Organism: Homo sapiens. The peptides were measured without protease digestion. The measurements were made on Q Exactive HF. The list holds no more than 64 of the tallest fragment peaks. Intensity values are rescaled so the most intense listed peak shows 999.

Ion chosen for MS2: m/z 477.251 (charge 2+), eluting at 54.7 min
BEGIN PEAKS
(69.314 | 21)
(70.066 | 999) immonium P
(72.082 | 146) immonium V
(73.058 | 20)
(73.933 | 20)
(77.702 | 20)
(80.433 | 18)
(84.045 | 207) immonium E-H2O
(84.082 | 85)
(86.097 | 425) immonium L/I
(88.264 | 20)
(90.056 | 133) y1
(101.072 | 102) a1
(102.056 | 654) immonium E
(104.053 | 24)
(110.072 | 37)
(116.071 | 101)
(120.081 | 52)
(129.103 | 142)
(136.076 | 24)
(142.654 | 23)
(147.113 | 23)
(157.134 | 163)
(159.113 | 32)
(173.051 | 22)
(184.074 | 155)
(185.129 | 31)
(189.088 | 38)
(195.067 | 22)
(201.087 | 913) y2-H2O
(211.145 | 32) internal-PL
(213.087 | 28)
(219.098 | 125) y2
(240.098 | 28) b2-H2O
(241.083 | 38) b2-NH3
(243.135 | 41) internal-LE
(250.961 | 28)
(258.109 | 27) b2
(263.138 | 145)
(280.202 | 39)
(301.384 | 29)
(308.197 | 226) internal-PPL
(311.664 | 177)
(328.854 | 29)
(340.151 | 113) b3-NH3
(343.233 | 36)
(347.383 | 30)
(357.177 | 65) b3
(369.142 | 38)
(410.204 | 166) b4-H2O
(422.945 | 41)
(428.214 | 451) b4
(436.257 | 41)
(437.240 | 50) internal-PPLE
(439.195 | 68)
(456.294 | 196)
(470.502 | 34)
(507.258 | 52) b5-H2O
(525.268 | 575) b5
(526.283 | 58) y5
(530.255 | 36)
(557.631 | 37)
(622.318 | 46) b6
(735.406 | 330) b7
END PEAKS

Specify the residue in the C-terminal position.
That is alanine (A).

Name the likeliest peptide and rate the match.
#1 QEVAPPLEA: near certain

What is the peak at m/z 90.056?
Ion y1 is the peak at m/z 90.056: the last residue (A), charge 1+.

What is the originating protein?
RAS guanyl-releasing protein 1 (RASGRP1, O95267), residues 397 to 405.